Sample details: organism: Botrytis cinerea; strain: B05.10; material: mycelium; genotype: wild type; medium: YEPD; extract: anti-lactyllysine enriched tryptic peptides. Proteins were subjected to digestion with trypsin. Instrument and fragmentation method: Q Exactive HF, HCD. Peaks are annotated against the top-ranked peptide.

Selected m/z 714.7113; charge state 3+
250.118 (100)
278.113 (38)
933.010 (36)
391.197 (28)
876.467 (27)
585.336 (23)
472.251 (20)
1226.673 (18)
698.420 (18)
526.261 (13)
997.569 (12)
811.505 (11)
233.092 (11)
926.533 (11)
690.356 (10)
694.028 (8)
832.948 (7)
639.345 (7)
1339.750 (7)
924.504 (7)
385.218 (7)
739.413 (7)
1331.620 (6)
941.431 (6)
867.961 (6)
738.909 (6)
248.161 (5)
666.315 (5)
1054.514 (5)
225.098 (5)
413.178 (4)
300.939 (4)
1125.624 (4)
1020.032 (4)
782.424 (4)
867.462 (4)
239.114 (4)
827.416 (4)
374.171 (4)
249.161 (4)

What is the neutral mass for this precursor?
Computed: 2141.112 Da. Method: (m/z − 1.00728) × 3.

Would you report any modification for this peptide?
No, none to report.

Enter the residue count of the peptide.
Number of residues: 19.

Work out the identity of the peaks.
{"y2": 248.161, "y3": 385.218, "y4": 472.251, "y5": 585.336, "y6": 698.420, "y7": 811.505, "y8": 926.533, "y9": 997.569, "y10": 1125.624, "y11": 1226.673, "y12": 1339.750, "y13(2+)": 738.909, "y14(2+)": 782.424, "y15(2+)": 832.948, "y16(2+)": 876.467, "y17(2+)": 933.010, "b2": 278.113, "b3": 391.197, "b6": 666.315, "b12": 1331.620, "y16-H2O(2+)": 867.462, "y16-NH3(2+)": 867.961, "y17-NH3(2+)": 924.504, "b3-NH3": 374.171, "a2": 250.118, "internal SH": 225.098, "internal HT": 239.114, "internal STSH": 413.178, "y13(2+) 13C": 739.413}

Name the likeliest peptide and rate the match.
1. NYLSTSHITQADLLISHTK (prob. 99%)

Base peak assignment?
The annotation at m/z 250.118 is a2, which stands for the first 2 residues (NY), charge 1+, minus CO.

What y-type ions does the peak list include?
y2, y3, y4, y5, y6, y7, y8, y9, y10, y11, y12, y13, y14, y15, y16 and y17.

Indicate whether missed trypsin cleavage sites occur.
Missed cleavages: none.

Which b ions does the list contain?
b2, b3, b6 and b12.